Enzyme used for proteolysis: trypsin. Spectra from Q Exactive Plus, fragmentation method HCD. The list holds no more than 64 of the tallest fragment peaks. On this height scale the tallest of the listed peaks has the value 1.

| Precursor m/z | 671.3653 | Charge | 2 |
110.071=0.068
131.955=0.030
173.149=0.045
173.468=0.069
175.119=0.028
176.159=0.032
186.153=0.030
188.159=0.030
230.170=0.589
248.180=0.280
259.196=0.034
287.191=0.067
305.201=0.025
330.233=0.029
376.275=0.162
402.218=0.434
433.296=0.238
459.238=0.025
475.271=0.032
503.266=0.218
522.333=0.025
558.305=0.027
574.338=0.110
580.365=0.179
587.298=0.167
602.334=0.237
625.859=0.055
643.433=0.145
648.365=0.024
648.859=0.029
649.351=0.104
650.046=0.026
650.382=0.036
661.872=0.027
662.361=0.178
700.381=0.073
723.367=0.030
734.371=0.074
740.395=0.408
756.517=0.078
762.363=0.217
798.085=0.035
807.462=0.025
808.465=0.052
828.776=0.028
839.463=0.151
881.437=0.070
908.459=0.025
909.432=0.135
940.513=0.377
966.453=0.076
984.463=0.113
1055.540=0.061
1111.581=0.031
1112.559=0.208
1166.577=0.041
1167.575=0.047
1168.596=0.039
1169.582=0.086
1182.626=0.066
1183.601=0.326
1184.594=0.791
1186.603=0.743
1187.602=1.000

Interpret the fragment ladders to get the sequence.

With a charge of 2+, the precursor at m/z 671.3653 amounts to 1340.716 Da as a neutral molecule.

y ions: C-terminus first, starting mass water plus a proton (19.018):
y1 376.275: +357.257 = K(+229.16)
y2 433.296: +57.021 = G
y3 580.365: +147.069 = F
y4 740.395: +160.030 = C(+57.02)
y5 839.463: +99.068 = V
y6 940.513: +101.050 = T
y7 1055.540: +115.027 = D
Subtract the last y ion from the whole peptide (MH+): 286.18 = G with the terminal +229.16

b series read N-terminus first; origin at a proton (1.007):
b1 287.191: +286.184 = G with the terminal +229.16
b2 402.218: +115.027 = D
b3 503.266: +101.048 = T
b4 602.334: +99.068 = V
b5 762.363: +160.029 = C(+57.02)
b6 909.432: +147.069 = F
b7 966.453: +57.021 = G
Step from the last b ion to MH+ less water: 357.26 = K(+229.16)

So the match is (+229.16)-GDTVC(+57.02)FGK(+229.16), and its mass works out to 1340.716 Da.

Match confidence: 0.99
Peak identities: 230.170 = whole tag, 402.218 = b_2, 740.395 = y_4, 940.513 = y_6, 433.296 = y_2, 602.334 = b_4, 503.266 = b_3, 762.363 = b_5, 580.365 = y_3, 662.361 = p-H2O²⁺, 376.275 = y_1, 839.463 = y_5, 909.432 = b_6, 574.338 = a_4, 966.453 = b_7, 734.371 = a_5, 881.437 = a_6, 287.191 = b_1, 1055.540 = y_7, 259.196 = a_1, 475.271 = a_3, 723.367 = y_4-NH3